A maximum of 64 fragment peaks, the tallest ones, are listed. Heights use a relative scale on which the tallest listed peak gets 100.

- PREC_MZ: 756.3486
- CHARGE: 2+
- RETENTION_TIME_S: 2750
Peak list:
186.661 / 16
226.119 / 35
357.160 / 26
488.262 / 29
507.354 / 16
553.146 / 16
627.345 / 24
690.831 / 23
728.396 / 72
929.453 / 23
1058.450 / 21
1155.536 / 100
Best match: MPGAPETAPGDGAGAGR (90%)
Modified residues: none | Molecular formula: C61H98N20O23S | Monoisotopic mass: 1510.6834 Da | Mass error: -0.5 ppm | From protein: Rho-associated protein kinase (Rock2, F8VPK5) | Position in protein: 10-26 | Measured neutral mass: 1510.683 Da | Order not shown by the fragments: P2-A4, P5-E6, T7-D11, G12-R17
Peak annotations: PGA internal 226.119 | b4+ 357.160 | y6+ 488.262 | y16++ 690.831 | y11+ 929.453 | y13+ 1155.536

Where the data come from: The specimen is from Mus musculus. Proteolysis was carried out with trypsin. Acquisition details: instrument Orbitrap Exploris 480, fragmentation HCD.